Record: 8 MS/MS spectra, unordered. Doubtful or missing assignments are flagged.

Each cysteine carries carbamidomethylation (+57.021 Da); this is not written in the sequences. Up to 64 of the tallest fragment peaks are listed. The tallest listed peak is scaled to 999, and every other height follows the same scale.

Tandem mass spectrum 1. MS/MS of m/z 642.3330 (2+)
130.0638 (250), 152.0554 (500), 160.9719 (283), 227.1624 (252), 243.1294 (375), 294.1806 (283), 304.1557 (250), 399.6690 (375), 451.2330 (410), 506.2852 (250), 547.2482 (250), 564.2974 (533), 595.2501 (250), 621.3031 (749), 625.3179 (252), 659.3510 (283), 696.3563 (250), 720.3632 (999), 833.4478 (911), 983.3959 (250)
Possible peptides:
#1 [Gln->pyro-Glu]-QPLELVDMVEK, 90%
Taxon: Escherichia coli
Fragment ions: [(294.1806, "a3+"), (564.2974, "b5+"), (621.3031, "y5+"), (720.3632, "y6+"), (833.4478, "y7+")]

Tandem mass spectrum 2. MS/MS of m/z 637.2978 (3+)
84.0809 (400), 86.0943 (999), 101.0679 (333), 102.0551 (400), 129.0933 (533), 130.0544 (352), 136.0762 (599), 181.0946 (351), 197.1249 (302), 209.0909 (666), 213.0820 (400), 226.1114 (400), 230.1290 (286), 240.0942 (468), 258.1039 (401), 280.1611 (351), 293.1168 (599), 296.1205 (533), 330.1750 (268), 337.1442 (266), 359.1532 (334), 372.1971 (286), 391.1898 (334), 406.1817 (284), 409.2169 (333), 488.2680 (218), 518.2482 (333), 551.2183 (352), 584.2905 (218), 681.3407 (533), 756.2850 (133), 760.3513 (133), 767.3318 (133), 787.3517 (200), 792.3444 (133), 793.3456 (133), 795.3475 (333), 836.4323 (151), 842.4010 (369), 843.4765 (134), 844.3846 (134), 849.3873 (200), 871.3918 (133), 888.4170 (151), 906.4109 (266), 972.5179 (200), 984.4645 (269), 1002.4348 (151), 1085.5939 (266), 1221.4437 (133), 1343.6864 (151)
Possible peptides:
#1 [Gln->pyro-Glu]-QPVTEQEIASYYEQNK, 90%
Taxon: Escherichia coli
Fragment ions: [(84.0809, "imm. K-NH3"), (86.0943, "imm. L/I"), (102.0551, "imm. E"), (136.0762, "imm. Y"), (181.0946, "a2+"), (209.0909, "b2+"), (280.1611, "a3+"), (359.1532, "int TEQ"), (391.1898, "b4-H2O+"), (518.2482, "y4+"), (793.3456, "y13-NH3++"), (795.3475, "b7+"), (842.4010, "y14-H2O++"), (844.3846, "y6+"), (1002.4348, "y8+")]

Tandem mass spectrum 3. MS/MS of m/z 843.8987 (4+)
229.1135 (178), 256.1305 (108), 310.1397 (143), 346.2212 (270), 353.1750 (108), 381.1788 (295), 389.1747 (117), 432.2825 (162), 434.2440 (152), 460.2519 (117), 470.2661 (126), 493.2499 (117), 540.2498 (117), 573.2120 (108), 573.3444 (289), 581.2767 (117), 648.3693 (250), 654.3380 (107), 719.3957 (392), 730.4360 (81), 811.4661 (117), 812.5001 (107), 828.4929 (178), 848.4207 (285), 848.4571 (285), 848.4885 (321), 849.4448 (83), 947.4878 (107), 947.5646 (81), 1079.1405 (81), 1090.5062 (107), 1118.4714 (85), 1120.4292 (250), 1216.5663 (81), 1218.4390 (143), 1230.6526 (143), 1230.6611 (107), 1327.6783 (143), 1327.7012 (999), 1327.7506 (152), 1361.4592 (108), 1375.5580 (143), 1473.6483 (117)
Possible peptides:
#1 VFVINPGTPNAECGVSY[Phospho]CPPDAVEATDTALK, 35%
#2 VFVINPGT[Phospho]PNAECGVSYCPPDAVEATDTALK, 20%
#3 VFVINPGTPNAECGVS[Phospho]YCPPDAVEATDTALK, 5%
The doubt is over which residue is modified.
Fragment ions under the best match: [(432.2825, "y4+"), (573.3444, "b5+"), (719.3957, "y7+"), (848.4207, "y8+"), (947.4878, "y9+"), (1327.6783, "y13+")]

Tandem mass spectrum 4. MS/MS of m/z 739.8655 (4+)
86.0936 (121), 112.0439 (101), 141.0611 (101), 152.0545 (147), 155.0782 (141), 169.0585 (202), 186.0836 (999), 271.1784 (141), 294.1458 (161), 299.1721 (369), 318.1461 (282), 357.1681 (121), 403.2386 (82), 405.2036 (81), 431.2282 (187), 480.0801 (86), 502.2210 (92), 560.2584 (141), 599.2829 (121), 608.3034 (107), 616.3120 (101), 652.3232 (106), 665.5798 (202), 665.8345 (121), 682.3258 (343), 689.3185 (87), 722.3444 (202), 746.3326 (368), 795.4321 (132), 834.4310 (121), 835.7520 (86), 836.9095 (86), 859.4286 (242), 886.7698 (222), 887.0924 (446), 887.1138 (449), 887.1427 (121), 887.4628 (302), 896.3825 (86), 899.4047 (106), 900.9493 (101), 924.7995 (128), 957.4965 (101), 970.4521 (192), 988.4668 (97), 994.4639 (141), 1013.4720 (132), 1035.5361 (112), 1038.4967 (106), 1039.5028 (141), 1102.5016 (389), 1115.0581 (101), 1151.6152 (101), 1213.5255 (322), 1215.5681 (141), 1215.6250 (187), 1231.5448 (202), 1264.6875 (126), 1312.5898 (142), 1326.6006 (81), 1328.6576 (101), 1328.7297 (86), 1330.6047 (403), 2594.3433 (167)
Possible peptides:
#1 ANLPGYLGNCHSSGTVILDQLGEEHM[Oxidation]K, 90%
Taxon: Escherichia coli
Fragment ions: [(86.0936, "imm. L/I"), (169.0585, "b2-NH3+"), (186.0836, "b2+"), (271.1784, "a3+"), (294.1458, "y2+"), (299.1721, "b3+"), (318.1461, "int PGY"), (431.2282, "int LPGY"), (560.2584, "y4+"), (599.2829, "b11++"), (616.3120, "b6+"), (836.9095, "y15++"), (1102.5016, "y9+"), (1215.5681, "y10+"), (1328.6576, "y11+")]

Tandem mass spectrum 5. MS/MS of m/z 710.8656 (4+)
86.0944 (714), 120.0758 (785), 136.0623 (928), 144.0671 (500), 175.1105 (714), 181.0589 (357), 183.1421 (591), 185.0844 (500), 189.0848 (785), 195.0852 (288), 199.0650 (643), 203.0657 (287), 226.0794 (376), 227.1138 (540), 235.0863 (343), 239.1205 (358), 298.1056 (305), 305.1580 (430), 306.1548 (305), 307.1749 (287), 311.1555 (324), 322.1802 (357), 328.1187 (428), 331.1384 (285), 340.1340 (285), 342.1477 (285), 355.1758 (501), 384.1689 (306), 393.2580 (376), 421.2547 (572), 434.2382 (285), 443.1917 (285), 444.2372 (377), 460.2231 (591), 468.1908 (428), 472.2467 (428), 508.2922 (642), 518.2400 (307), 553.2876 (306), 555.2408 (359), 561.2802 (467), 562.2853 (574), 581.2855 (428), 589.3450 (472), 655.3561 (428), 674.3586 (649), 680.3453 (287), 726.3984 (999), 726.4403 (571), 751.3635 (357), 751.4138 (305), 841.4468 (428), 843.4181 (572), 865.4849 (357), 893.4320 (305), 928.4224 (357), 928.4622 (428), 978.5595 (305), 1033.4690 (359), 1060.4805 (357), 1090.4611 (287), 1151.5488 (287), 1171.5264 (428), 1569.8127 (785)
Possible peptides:
#1 LGLHCVALLENPIGTTAENYLTNGNR, 90%
Taxon: Escherichia coli
Fragment ions: [(86.0944, "imm. L/I"), (393.2580, "a4+"), (421.2547, "b4+"), (443.1917, "y4-NH3+"), (460.2231, "y4+"), (553.2876, "a5+"), (561.2802, "y5+"), (581.2855, "b5+"), (674.3586, "y6+"), (680.3453, "b6+"), (1151.5488, "y10+")]

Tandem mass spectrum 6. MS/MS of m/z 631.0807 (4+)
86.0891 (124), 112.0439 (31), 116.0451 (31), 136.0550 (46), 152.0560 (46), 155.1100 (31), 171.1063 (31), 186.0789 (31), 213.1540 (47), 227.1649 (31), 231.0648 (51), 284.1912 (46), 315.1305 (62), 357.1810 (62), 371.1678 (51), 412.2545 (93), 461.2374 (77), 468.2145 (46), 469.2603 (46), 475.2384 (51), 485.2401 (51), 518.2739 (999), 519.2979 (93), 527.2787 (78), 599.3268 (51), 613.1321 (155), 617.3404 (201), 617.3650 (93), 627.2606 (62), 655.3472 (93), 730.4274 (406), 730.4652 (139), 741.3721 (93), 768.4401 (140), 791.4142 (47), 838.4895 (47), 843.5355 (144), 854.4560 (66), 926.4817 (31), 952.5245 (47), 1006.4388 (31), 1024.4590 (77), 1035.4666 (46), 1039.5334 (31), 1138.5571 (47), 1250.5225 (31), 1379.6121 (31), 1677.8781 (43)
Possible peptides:
#1 VALQDAGLSVS[Phospho]DIDDVILVGGQTR, 50%
#2 VALQDAGLS[Phospho]VSDIDDVILVGGQTR, 40%
The doubt is over which residue is modified.
Taxon: Escherichia coli
Fragment ions under the best match: [(231.0648, "int DD"), (284.1912, "b3+"), (315.1305, "int QDA"), (357.1810, "int LQD"), (412.2545, "b4+"), (518.2739, "y5+"), (527.2787, "b5+"), (599.3268, "y6-H2O+"), (617.3404, "y6+"), (655.3472, "b7+"), (730.4274, "y7+"), (768.4401, "b8+"), (1138.5571, "b12-H3PO4+")]

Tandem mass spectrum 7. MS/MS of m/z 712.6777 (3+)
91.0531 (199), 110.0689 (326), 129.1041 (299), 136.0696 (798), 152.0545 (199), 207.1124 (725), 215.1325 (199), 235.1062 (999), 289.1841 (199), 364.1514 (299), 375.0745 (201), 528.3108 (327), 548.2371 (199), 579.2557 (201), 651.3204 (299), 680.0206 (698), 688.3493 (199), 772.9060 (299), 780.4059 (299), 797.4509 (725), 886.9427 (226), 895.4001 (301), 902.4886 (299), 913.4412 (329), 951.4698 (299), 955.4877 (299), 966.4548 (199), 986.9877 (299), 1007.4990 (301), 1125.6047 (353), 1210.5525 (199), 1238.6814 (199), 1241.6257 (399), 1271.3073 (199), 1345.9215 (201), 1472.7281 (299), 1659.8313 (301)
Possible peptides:
#1 YAEIADHLGLSAPGDRT[Phospho]AAK, 85%
Taxon: Escherichia coli
Fragment ions: [(110.0689, "imm. H"), (129.1041, "y1-H2O+"), (207.1124, "a2+"), (235.1062, "b2+"), (289.1841, "y3+"), (364.1514, "b3+"), (680.0206, "parent-H3PO4+++"), (886.9427, "y17++"), (895.4001, "y8+"), (902.4886, "y18-H3PO4++"), (913.4412, "b8+"), (951.4698, "y18++"), (955.4877, "y10-H3PO4+"), (966.4548, "y9+"), (986.9877, "y19++"), (1125.6047, "y12-H3PO4+"), (1238.6814, "y13-H3PO4+"), (1241.6257, "b12+")]

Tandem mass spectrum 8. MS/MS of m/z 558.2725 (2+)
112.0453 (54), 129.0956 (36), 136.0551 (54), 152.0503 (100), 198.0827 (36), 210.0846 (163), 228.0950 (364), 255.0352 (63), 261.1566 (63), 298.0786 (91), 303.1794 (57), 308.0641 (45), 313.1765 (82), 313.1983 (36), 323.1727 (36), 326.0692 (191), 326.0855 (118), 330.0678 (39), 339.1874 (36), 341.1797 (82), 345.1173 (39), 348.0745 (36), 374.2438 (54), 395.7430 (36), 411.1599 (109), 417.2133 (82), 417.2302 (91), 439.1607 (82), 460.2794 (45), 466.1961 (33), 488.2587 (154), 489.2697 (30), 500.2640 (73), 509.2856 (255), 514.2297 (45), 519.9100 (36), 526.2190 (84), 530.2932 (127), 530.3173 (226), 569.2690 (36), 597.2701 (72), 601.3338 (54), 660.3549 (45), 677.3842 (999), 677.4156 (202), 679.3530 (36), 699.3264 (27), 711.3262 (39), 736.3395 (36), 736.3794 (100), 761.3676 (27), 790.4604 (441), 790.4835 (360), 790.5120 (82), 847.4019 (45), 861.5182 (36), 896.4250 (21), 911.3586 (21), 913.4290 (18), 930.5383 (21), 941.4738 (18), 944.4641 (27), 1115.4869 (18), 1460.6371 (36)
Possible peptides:
#1 S[Phospho]SAIFINAGR, 65%
#2 SS[Phospho]AIFINAGR, 35%
The doubt is over which residue is modified.
Taxon: Escherichia coli
Fragment ions under the best match: [(228.0950, "b3-H3PO4+"), (255.0352, "b2+"), (298.0786, "a3+"), (303.1794, "y3+"), (308.0641, "b3-H2O+"), (326.0692, "b3+"), (339.1874, "y6++"), (341.1797, "b4-H3PO4+"), (374.2438, "int IFI"), (411.1599, "a4+"), (417.2133, "y4+"), (439.1607, "b4+"), (488.2587, "b5-H3PO4+"), (509.2856, "parent-H3PO4++"), (601.3338, "b6-H3PO4+"), (660.3549, "y6-NH3+"), (677.3842, "y6+"), (790.4604, "y7+")]

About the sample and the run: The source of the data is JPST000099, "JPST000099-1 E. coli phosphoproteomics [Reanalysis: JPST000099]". The sample derives from Escherichia coli. Cleavage enzyme: trypsin. Acquired on TripleTOF 5600.